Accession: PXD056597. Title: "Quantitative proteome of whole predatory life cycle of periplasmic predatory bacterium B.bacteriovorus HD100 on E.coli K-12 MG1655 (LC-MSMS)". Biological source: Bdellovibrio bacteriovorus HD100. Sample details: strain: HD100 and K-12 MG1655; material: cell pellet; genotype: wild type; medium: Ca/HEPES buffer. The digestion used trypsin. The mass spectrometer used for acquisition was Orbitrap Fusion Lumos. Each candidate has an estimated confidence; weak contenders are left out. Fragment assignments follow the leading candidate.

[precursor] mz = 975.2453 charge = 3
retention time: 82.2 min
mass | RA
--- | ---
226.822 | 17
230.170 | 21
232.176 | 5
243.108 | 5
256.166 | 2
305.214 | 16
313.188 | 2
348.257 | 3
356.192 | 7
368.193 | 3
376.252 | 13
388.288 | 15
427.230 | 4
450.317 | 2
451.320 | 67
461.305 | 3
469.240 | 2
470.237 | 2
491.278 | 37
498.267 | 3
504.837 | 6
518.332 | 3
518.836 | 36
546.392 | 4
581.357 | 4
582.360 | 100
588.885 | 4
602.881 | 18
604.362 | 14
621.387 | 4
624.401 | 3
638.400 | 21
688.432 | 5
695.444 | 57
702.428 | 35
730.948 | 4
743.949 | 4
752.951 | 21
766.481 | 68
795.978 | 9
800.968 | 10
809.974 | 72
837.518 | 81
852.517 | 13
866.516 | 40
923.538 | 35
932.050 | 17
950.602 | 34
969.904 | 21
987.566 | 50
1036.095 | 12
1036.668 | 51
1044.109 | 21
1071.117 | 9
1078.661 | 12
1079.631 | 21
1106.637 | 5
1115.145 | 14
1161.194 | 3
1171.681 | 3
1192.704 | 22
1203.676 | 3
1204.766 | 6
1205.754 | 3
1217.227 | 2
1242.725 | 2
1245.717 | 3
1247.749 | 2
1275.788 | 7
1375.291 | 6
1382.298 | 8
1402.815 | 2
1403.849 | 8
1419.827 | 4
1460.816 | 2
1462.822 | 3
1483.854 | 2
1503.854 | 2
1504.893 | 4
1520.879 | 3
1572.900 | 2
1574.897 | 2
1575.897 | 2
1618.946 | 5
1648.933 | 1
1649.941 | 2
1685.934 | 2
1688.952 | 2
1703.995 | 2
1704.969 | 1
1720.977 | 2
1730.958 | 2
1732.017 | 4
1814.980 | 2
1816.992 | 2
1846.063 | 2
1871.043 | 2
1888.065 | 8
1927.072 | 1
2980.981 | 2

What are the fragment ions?
- 451.320: y1 +K(tmtpro)
- 582.360: y2 +M
- 695.444: y3 +I
- 766.481: y4 +A
- 837.518: y5 +A
- 950.602: y6 +L
- 1078.661: y7 +Q
- 1192.704: y8 +N
- 1419.827: y10 +NI
- 1520.879: y11 +T
- 1648.933: y12 +Q
- 1888.065: y15 +PAA
- 1217.227: y17++ +LK(tmtpro)
- 376.252: b1 +(tmtpro)-A
- 491.278: b2 +D
- 604.362: b3 +L
- 1036.668: b4 +K(tmtpro)
- 518.836: b4++
- 602.881: b6++ +PA
- 1275.788: b7 +A
- 638.400: b7++
- 1403.849: b8 +Q
- 702.428: b8++
- 1504.893: b9 +T
- 752.951: b9++
- 1618.946: b10 +N
- 809.974: b10++
- 1732.017: b11 +I
- 866.516: b11++
- 1846.063: b12 +N
- 923.538: b12++
- 987.566: b13++ +Q
- 1044.109: b14++ +L
- 1079.631: b15++ +A
- 1115.145: b16++ +A
- 1171.681: b17++ +I
- 1402.815: y10-NH3
- 1503.854: y11-NH3
- 1871.043: y15-NH3
- 743.949: b9-H2O++
- 800.968: b10-H2O++
- 1071.117: b15-NH3++
- 1106.637: b16-NH3++
- 348.257: a1
- 243.108: internal NQ
- 256.166: internal LAA
- 313.188: internal QLA
- 356.192: internal INQ
- 368.193: internal PAAQ
- 427.230: internal NQLA
- 469.240: internal PAAQT
- 470.237: internal NINQ
- 546.392: internal LK(tmtpro)
- 305.214: whole tag
- 1649.941: y12 13C

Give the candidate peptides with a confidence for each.
(tmtpro)-ADLK(tmtpro)PAAQTNINQLAAIMK(tmtpro) (confidence 0.99)